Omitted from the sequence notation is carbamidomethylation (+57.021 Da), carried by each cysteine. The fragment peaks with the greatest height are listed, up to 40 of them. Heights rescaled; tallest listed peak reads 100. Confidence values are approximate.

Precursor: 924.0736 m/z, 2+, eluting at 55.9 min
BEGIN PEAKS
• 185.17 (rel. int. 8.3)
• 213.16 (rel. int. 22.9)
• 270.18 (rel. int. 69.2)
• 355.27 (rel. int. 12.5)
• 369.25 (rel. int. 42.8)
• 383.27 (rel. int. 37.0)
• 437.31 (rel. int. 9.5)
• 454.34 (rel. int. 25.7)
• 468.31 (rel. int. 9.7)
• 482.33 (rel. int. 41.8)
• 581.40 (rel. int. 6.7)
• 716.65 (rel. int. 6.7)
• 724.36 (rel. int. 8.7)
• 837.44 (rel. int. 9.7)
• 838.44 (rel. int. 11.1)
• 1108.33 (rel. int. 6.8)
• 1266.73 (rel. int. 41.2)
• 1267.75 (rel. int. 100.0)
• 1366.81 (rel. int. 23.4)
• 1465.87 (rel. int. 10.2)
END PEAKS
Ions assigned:
mz,ion
185.17,a2
213.16,b2
270.18,b3
355.27,a4
369.25,internal VGLV
383.27,b4
454.34,a5
482.33,b5
581.40,b6
1266.73,y12
Candidate: LVGLVVPAAEINQILVAK (prob. 90%)
Chemical formula: C86H151N21O23; Precursor mass error: +1.9 ppm; Explained intensity: 61%; Cleavages seen: 5 of 17; Protein match: Beta-lactamase-like protein (RAM_03795, A0A9R0U662); Protein's organism: Amycolatopsis mediterranei; Measured neutral mass: 1846.133 Da; Order not shown by the fragments: L1-V2, P7-K18

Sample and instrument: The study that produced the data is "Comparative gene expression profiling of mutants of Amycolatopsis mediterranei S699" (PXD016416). The sample material stems from Amycolatopsis mediterranei S699. Sample details: material: cells. Proteins were proteolysed with trypsin. The data come from Q Exactive.